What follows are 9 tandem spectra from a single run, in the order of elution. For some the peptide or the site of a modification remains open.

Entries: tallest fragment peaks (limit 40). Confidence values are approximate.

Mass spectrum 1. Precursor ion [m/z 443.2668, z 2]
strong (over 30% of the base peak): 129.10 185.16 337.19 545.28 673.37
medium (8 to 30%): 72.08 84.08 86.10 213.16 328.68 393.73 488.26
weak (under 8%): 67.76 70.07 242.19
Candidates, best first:
  VLKGGGAAGR | 90%
PTMs: none; Molecular formula: C37H68N14O11; Source protein: YicC family protein (PP_5295, Q88C88); Neutral mass: 884.519 Da
Peak labels:
imm(V): 72.08
imm(K-NH3): 84.08
imm(L/I): 86.10
a2: 185.16
b2: 213.16
int(LK): 242.19
y8-NH3^2: 328.68
y8^2: 337.19
y9^2: 393.73
y6: 488.26
y7: 545.28
y8: 673.37

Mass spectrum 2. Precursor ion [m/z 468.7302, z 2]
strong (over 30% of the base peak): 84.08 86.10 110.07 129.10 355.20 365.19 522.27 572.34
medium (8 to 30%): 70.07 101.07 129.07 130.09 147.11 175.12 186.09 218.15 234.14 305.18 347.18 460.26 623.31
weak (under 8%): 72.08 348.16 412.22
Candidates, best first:
  GAGQTPYSR | 90%
PTMs: none; Molecular formula: C39H61N13O14; Source protein: Protein nucleotidyltransferase YdiU (ydiU, Q88CW2); Neutral mass: 935.446 Da
Peak labels:
imm(P): 70.07
a2: 101.07
b2: 129.07
y1: 175.12
b3: 186.09
y4: 522.27
y5: 623.31

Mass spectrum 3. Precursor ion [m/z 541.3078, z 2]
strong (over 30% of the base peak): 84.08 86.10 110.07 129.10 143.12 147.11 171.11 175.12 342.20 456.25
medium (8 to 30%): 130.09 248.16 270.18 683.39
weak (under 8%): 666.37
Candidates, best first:
  AVVEGPPTRR | 80%
Neutral mass: 1080.601 Da
Peak labels:
a2: 143.12
b2: 171.11
y1: 175.12
b3: 270.18
y6^2: 342.20
b5: 456.25
y6-NH3: 666.37
y6: 683.39

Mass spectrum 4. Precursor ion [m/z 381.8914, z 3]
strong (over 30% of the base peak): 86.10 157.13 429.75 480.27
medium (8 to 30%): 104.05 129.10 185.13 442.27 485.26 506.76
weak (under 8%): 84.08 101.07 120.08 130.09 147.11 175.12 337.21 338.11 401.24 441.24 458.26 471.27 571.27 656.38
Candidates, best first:
  ALTGQTAGIRR | 90%
PTMs: none; Molecular formula: C47H86N18O15; Source protein: Inositol-1-monophosphatase (suhB, Q88PL2); Neutral mass: 1142.652 Da
Peak labels:
imm(L/I): 86.10
imm(Q): 101.07
a2: 157.13
y1: 175.12
b2: 185.13
y6^2: 337.21
y7^2: 401.24
y8^2: 429.75
y9-H2O^2: 471.27
y9^2: 480.27
y6-NH3: 656.38

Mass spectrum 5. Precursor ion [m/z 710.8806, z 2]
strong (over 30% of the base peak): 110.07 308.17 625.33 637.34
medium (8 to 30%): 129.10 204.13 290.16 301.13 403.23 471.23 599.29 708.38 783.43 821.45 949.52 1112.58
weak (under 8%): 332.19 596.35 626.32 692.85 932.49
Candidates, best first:
  GLHYQLAPHAQGK isolated at M+1 | 90%
PTMs: none; Molecular formula: C64H98N20O17; Neutral mass: 1419.747 Da (M+1 peak)
Peak labels:
imm(H): 110.07
y1-H2O: 129.10
y2: 204.13
b3-H2O: 290.16
int(HY): 301.13
b3: 308.17
y3: 332.19
y4: 403.23
b4: 471.23
b5: 599.29
y11^2: 625.33
y6: 637.34
y7: 708.38
y8: 821.45
y9-NH3: 932.49
y9: 949.52
y10: 1112.58

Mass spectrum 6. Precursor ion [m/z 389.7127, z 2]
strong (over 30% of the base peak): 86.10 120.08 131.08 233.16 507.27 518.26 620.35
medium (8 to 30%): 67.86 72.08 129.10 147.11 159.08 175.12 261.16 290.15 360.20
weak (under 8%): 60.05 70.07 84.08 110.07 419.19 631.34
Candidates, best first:
  SALFNAR | 80%
Neutral mass: 777.411 Da
Peak labels:
a1: 60.05
imm(L/I): 86.10
imm(F): 120.08
a2: 131.08
b2: 159.08
y1: 175.12
int(LF-CO): 233.16
int(LF): 261.16
y3: 360.20
y4: 507.27
y5: 620.35

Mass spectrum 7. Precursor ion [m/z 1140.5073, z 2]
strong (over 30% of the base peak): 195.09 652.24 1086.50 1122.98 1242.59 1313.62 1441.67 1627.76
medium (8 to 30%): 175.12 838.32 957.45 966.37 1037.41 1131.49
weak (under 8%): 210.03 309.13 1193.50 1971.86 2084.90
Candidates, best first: unknown
Neutral mass: 2279.000 Da

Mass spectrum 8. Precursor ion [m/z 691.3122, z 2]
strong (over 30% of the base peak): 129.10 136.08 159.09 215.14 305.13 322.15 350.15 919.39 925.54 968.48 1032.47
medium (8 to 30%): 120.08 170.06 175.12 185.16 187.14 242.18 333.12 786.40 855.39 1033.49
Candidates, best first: no reliable match
Neutral mass: 1380.610 Da

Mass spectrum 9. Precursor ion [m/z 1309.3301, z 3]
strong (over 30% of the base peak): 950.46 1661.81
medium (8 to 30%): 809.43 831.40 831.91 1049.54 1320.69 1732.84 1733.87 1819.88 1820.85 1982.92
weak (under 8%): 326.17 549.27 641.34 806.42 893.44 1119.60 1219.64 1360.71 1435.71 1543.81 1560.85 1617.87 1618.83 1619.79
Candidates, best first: not identified
Neutral mass: 3924.968 Da

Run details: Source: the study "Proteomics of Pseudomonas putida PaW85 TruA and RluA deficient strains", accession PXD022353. The sample was prepared from Pseudomonas putida KT2440. Sample details: strain: PaW85 (KT2440 isogenic); material: whole cells; genotype: wild type; medium: M9 glucose + casamino acids; time: mid-log phase. Enzyme: trypsin. What were the spectra measured on? LTQ Orbitrap XL.